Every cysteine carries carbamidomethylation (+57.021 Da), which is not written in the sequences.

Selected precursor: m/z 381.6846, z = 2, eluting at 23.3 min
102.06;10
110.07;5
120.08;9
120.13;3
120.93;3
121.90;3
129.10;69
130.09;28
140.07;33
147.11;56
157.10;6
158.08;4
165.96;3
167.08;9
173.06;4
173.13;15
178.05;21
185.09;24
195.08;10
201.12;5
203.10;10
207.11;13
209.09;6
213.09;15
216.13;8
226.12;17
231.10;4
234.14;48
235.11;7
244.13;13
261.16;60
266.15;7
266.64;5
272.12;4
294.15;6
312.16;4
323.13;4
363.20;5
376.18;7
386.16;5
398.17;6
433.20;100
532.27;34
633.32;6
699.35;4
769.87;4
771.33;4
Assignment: ETVGDNK, probability 99%
Calculated monoisotopic mass: 761.3555 Da | Matched intensity: 63% | Bonds covered: 6 of 6 | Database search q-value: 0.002 | Residues the ladder does not order: none
Assigned peaks: 147.11 [y1 +K] | 261.16 [y2 +N] | 376.18 [y3 +D] | 433.20 [y4 +G] | 532.27 [y5 +V] | 266.64 [y5²⁺] | 633.32 [y6 +T] | 231.10 [b2 +ET] | 129.10 [y1-H2O] | 130.09 [y1-NH3] | 244.13 [y2-NH3] | 213.09 [b2-H2O] | 312.16 [b3-H2O] | 102.06 [a1] | 203.10 [a2] | 157.10 [VG internal] | 173.06 [GD internal] | 173.13 [TV-CO internal] | 201.12 [TV internal] | 272.12 [VGD internal] | 386.16 [VGDN internal]

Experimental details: The peptides come from proteins digested with trypsin. The measurements used Q Exactive as the mass spectrometer and HCD for fragmentation.